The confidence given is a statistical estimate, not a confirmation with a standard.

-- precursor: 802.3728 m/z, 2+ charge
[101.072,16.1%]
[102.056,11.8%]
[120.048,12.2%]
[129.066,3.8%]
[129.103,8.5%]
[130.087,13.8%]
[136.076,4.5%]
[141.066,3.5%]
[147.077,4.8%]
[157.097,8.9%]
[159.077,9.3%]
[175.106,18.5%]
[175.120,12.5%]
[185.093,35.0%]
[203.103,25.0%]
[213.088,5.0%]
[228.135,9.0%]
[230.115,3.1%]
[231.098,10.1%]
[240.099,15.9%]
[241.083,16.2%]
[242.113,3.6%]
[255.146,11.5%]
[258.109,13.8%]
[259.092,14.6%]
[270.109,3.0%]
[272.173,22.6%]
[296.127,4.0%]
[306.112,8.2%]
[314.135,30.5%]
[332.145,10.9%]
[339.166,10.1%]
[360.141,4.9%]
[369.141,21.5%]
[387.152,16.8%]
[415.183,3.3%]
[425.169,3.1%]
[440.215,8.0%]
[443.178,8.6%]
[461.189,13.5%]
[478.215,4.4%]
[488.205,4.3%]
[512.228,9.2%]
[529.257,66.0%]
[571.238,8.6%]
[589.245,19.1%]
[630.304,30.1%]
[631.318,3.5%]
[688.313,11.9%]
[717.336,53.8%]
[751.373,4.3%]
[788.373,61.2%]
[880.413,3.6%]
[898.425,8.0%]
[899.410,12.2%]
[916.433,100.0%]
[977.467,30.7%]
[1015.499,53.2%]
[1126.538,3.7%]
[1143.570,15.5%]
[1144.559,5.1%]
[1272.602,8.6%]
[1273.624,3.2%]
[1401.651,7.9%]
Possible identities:
* TTEEQVQASTPC[Carbamidomethyl]PR: 0.99
Elemental formula: C64H106N20O26S; Monoisotopic mass: 1602.7308 Da; Precursor error: +0.2 ppm; Matched intensity: 84%; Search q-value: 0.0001; Protein match: Ribosome biogenesis protein BOP1 (BOP1, Q14137); Location: 97-110; Species: Homo sapiens; Neutral mass: 1602.731 Da; Residues whose order the peaks leave open: P11-C12
Identified fragments: y_1+ 175.12, y_2+ 272.17, y_4+ 529.26, y_5+ 630.30, y_6+ 717.34, y_7+ 788.37, y_8+ 916.43, y_9+ 1015.50, y_10+ 1143.57, y_11+ 1272.60, y_12+ 1401.65, b_2+ 203.10, b_3+ 332.15, b_4+ 461.19, b_5+ 589.25, b_6+ 688.31, y_2-NH3+ 255.15, y_4-NH3+ 512.23, y_8-H2O+ 898.43, y_8-NH3+ 899.41, y_10-NH3+ 1126.54, b_2-H2O+ 185.09, b_3-H2O+ 314.14, b_4-H2O+ 443.18, b_5-H2O+ 571.24, a_2+ 175.11, int AS-H2O 141.07, int AS 159.08, int TE-H2O 213.09, int QV 228.14, int EQ-CO 230.12, int TE 231.10, int EQ-H2O 240.10, int EE-H2O 241.08, int EQ 258.11, int EE 259.09, int TEE 360.14, int EEQ-H2O 369.14, int EEQ 387.15, Imm-Q 101.07, Imm-E 102.06

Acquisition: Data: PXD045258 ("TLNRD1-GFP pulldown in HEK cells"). Taxonomy: Homo sapiens. Experimental condition: strain: HEK293T; material: cell lysate; genotype: transient expression of GFP; treatment: GFP bait (control); medium: DMEM with 10% fetal bovine serum; extract: GFP-Trap pulldown. The enzyme used for digestion was trypsin. Setup: Orbitrap Fusion Lumos, HCD.